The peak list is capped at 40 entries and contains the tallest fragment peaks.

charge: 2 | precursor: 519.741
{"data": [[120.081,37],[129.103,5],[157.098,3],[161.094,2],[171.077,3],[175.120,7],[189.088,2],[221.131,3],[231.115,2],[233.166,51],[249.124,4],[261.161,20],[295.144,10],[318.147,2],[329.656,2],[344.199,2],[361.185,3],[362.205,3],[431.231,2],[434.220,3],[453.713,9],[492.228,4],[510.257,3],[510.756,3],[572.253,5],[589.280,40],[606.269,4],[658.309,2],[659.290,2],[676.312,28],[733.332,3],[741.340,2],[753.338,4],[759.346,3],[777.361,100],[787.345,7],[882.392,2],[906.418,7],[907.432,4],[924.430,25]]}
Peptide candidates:
1. GVEFGDGAMR (confidence 0.98)
Formula: C43H67N13O15S
Theoretical neutral mass: 1037.4600 Da
Share of listed intensity explained: 15%
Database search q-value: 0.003
Order not shown by the fragments: G1-V2, G5-D6, G7-M9
Fragment matches: imm. F at 120.081, y1 at 175.120, a2 at 129.103, y6 at 606.269, y7 at 753.338, y4 at 434.220, b2 at 157.098
Probably mixed in: IFTSPMGER, charge 2, m/z 519.26; its peaks: b2 at 261.161, y3 at 361.185, y4 at 492.228, y5 at 589.280, y6 at 676.312, y7 at 777.361, y8 at 924.430

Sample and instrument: Sample conditions: material: cells; genotype: wild type; treatment: electron donor: ethanol; dose: 20 mM; medium: sulfate basal medium with cobalt and vitamin B12; time: mid-exponential phase. Enzyme used for proteolysis: trypsin. Acquisition details: instrument Orbitrap Exploris 480, fragmentation HCD.